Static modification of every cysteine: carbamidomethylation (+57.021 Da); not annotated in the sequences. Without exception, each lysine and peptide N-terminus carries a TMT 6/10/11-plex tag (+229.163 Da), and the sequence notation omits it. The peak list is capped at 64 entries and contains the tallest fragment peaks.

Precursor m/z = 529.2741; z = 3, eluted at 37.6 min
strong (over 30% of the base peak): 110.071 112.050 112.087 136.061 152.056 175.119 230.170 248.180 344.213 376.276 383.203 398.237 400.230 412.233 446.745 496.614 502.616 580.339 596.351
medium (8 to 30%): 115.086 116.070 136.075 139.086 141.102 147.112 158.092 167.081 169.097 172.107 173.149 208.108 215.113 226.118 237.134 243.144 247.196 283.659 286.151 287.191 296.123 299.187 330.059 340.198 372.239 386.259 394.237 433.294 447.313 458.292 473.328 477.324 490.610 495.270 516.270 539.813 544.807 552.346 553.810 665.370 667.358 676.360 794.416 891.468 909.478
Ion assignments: imm(R-17) 112.087 | y_1-17 158.092 | y_1 175.119 | y_2-17 215.113 | PAG internal 226.118 | tag ion 230.170 | y_3-17 286.151 | b_1 287.191 | b_4^2 299.187 | b_2 344.213 | y_4-17 383.203 | y_4 400.230 | b_6^2 412.233 | b_7-98^2 446.745 | b_8-98^2 495.270 | precursor-98^3 496.614 | b_9-98^2 544.807 | b_4-17 580.339 | y_6 596.351 | y_7-98 665.370 | y_8-98 794.416 | y_9-98 891.468
Ranking:
1. GGPRPES[Phospho]PVPAGR (99%)
Chemical formula: C62[13C]4H110N20[15N]O22P
Calculated mass: 1584.7976 Da
Explained intensity: 45%
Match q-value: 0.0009
Species: Homo sapiens
Precursor neutral mass: 1584.800 Da

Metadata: organism=Homo sapiens. The study asks how pancreatic cancer cells adapt to pharmacologic inhibition of the amino acid transporter LAT1. MIA PaCa-2 cells were treated with the LAT1 inhibitor JPH203, and a second experiment combined it with the AKT inhibitor MK-2206. Each experiment is one TMT-multiplexed set: the phosphoproteomics set was enriched by IMAC and run as several fractions, and the combination set was run as two runs. enzyme=trypsin. The experiment used Q Exactive as its mass spectrometer.